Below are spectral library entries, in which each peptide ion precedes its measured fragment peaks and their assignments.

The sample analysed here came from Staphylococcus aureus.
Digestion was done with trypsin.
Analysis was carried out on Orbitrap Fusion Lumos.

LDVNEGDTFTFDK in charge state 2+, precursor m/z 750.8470
129.102 (28)(y(1)-H2O) 147.113 (60)(y(1)) 169.097 (32)
183.113 (92) 187.108 (80) 197.092 (27)
201.123 (178)(a(2)) 214.119 (100)(int(VN)) 216.098 (35)(int(NE-CO))
221.128 (24)(int(TF-CO)) 226.083 (40)(int(NE-H2O)) 229.118 (445)(b(2))
244.093 (99)(int(NE)) 249.124 (51)(int(TF)) 262.140 (170)(y(2))
274.104 (29)(int(GDT)) 282.181 (30) 328.187 (83)(b(3))
329.146 (37)(int(DVN)) 343.162 (41)(int(VNE)) 364.151 (44)(int(DTF))
397.210 (29) 403.157 (36) 409.209 (256)(y(3))
416.142 (31)(int(NEGD)) 425.205 (32)(b(4)-NH3) 429.197 (46)
442.230 (35)(b(4)) 458.190 (33)(int(DVNE)) 486.198 (24)
504.210 (37) 510.257 (378)(y(4)) 517.191 (26)
522.221 (49) 571.273 (38)(b(5)) 615.243 (36)
629.220 (24) 633.260 (52) 651.272 (57)
657.326 (236)(y(5)) 730.271 (34) 740.364 (26)(y(6)-H2O)
748.288 (30) 758.374 (384)(y(6)) 766.309 (24)
873.400 (167)(y(7)) 912.405 (67)(y(8)-H2O) 930.422 (999)(y(8))
1041.453 (206)(y(9)-H2O) 1059.464 (620)(y(9)) 1069.446 (58)
1137.484 (94) 1138.471 (67) 1155.499 (61)(y(10)-H2O)
1156.481 (262)(y(10)-NH3) 1166.465 (37) 1173.507 (868)(y(10))
1184.472 (74) 1254.547 (37) 1255.550 (45)(y(11)-NH3)
1272.574 (256)(y(11)) 1370.578 (74)(y(12)-NH3) 1387.600 (208)(y(12))
1398.568 (34)
Probability correct: 0.99

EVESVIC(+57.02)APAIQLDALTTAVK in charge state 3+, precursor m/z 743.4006
131.117 (46) 141.102 (64)(int(AP-CO)) 147.112 (56)(y(1))
169.096 (200)(int(AP)) 183.112 (151) 199.070 (79)
201.123 (227)(a(2)) 211.107 (127)(b(2)-H2O) 229.118 (157)(b(2))
232.074 (52)(int(C(+57.02)A)) 240.133 (51)(int(APA)) 242.149 (83)(int(IQ))
246.180 (63)(y(2)) 254.149 (52) 274.122 (50)(int(IC(+57.02)))
282.181 (125)(int(PAI)) 298.139 (101) 300.154 (48)(int(LDA))
317.218 (92)(y(3)) 340.150 (125)(b(3)-H2O) 345.158 (51)(int(IC(+57.02)A))
358.161 (65)(b(3)) 399.203 (56) 400.166 (91)(int(C(+57.02)APA))
409.173 (185) 410.239 (189)(int(PAIQ)) 418.266 (155)(y(4))
427.182 (229)(b(4)-H2O) 445.194 (59)(b(4)) 480.245 (49)
484.240 (55) 508.241 (214) 513.250 (144)
516.266 (58)(a(5)) 519.313 (249)(y(5)) 526.251 (359)(b(5)-H2O)
544.263 (82)(b(5)) 555.276 (64) 573.288 (56)
632.398 (216)(y(6)) 638.352 (65)(int(PAIQLD)) 639.338 (155)(b(6)-H2O)
642.296 (69) 657.346 (80)(b(6)) 703.436 (362)(y(7))
708.359 (46) 709.381 (75) 757.323 (50)
779.398 (63) 797.415 (50) 799.366 (55)(b(7)-H2O)
818.462 (876)(y(8)) 870.405 (155)(b(8)-H2O) 888.415 (238)(b(8))
931.545 (989)(y(9)) 1041.592 (225)(y(10)-H2O) 1042.578 (367)(y(10)-NH3)
1056.502 (128)(b(10)) 1059.605 (892)(y(10)) 1172.687 (291)(y(11))
1243.725 (148)(y(12)) 1323.743 (57)(y(13)-NH3) 1340.777 (999)(y(13))
1411.817 (99)(y(14))
Probability correct: 0.99